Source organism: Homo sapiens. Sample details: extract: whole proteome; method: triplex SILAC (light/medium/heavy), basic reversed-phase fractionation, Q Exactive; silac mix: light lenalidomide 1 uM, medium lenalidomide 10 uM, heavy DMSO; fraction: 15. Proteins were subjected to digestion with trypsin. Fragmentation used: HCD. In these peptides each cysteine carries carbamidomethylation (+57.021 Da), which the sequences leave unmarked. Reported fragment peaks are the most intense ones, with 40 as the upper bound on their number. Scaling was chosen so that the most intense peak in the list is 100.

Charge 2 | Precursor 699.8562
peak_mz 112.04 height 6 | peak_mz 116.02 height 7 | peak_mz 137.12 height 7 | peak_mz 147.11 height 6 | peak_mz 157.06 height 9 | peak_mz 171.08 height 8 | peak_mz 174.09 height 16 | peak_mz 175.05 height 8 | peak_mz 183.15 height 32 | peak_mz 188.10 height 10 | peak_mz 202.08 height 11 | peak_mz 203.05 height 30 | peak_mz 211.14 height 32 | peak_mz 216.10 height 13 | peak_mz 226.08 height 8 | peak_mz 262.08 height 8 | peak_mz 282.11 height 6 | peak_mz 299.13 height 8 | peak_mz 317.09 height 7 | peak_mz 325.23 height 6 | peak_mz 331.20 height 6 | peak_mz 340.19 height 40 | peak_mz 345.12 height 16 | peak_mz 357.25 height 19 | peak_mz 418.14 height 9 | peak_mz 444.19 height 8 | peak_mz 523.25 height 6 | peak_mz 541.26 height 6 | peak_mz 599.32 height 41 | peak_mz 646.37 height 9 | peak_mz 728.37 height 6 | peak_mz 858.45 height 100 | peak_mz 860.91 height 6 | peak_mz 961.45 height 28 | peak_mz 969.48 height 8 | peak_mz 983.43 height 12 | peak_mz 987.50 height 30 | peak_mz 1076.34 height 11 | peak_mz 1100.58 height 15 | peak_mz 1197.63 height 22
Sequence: NSPLEPDTSTPLK 99%
PTMs: none | Formula: C60H99N15O23 | Mass error: -4.3 ppm | Matched intensity: 64% | Bond coverage: 7 of 12 | Protein match: Histone acetyltransferase KAT6A (KAT6A, Q92794) | Residues: 1135-1147 | Protein's organism: Homo sapiens
Peak labels: 147.11 [y1], 174.09 [a2], 183.15 [PL-CO internal], 202.08 [b2], 211.14 [PL internal], 282.11 [b3-NH3], 299.13 [b3], 340.19 [PLE internal], 357.25 [y3], 523.25 [b5-H2O], 541.26 [b5], 599.32 [y11 2+], 646.37 [y6], 858.45 [y8], 969.48 [y9-H2O], 987.50 [y9], 1100.58 [y10], 1197.63 [y11]